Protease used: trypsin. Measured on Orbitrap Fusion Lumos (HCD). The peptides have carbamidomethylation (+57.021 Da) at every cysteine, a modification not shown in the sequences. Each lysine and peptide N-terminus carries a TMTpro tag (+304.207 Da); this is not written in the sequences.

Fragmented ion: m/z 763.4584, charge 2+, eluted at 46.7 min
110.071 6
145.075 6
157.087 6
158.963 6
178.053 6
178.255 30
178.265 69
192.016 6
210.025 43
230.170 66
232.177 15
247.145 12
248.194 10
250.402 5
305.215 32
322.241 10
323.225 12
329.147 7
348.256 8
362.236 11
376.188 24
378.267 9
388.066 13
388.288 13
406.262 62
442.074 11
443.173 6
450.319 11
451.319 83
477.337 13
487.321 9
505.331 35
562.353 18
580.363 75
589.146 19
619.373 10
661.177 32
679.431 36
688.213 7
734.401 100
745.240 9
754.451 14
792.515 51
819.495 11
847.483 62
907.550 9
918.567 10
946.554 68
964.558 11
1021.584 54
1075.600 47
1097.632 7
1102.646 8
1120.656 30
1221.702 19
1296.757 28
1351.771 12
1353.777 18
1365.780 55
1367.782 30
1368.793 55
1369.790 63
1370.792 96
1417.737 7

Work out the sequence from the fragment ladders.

The precursor, m/z 763.4584 with charge state 2+, has neutral mass 1524.902 Da.

y series, read from the C-terminus, beginning at water plus a proton (19.018):
y1 451.319: +432.301 = K(+304.21)
y2 580.363: +129.044 = E
y3 679.431: +99.068 = V
y4 792.515: +113.084 = L/I
y5 907.550: +115.035 = D
y6 964.558: +57.008 = G
y7 1021.584: +57.026 = G
y8 1120.656: +99.072 = V
Spacing between the final y ion and MH+: 405.25 = T with the terminal +304.21

The b-ion series, read from the N-terminus, with a start of 1.007 (one proton):
b1 406.262: +405.255 = T with the terminal +304.21
b2 505.331: +99.069 = V
b3 562.353: +57.022 = G
b4 619.373: +57.020 = G
b5 734.401: +115.028 = D
b6 847.483: +113.082 = L/I
b7 946.554: +99.071 = V
b8 1075.600: +129.046 = E
Last b -> MH+ - H2O (whole peptide): 432.30 = K(+304.21)

Spectrum assigned to TVGGDLVEK (calc. 1524.901 Da). The masses do not tell L from I, so that choice is not read from the ladders.

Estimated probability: 99%
Fragment matches:
451.319	y1
580.363	y2
679.431	y3
792.515	y4
907.550	y5
964.558	y6
1021.584	y7
1120.656	y8
406.262	b1
505.331	b2
562.353	b3
619.373	b4
734.401	b5
847.483	b6
946.554	b7
1075.600	b8
1102.646	y8-H2O
487.321	b2-H2O
378.267	a1
477.337	a2
819.495	a6
754.451	p-H2O++
329.147	internal VGGD
305.215	tag ion